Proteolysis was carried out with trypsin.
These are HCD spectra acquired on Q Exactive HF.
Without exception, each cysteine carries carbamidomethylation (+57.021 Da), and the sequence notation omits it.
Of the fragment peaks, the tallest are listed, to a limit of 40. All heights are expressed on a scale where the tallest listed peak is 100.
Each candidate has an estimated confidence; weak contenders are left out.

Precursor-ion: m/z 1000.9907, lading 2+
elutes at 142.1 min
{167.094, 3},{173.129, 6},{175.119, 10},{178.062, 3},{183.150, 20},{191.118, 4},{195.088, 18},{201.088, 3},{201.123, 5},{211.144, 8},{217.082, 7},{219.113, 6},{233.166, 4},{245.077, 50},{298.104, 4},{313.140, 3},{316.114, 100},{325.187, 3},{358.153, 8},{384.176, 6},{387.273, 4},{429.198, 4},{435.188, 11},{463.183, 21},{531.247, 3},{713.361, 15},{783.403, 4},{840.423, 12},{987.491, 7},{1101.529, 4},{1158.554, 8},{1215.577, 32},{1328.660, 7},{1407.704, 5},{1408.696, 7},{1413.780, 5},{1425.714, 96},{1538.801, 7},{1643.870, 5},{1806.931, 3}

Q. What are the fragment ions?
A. 175.119 = y1 | 183.150 = internal LP-CO | 191.118 = internal AF-CO | 201.088 = internal EA | 211.144 = internal LP | 217.082 = a2 | 219.113 = internal AF | 245.077 = b2 | 298.104 = b3-H2O | 316.114 = b3 | 325.187 = internal PIGG | 435.188 = a4 | 463.183 = b4 | 713.361 = y14^2 | 783.403 = y7 | 840.423 = y8 | 987.491 = y9 | 1101.529 = y10 | 1158.554 = y11 | 1215.577 = y12 | 1328.660 = y13 | 1407.704 = y14-H2O | 1408.696 = y14-NH3 | 1425.714 = y14 | 1538.801 = y15

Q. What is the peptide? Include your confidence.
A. DEAFLPIGGNFGGSTSYLR - near certain, 99%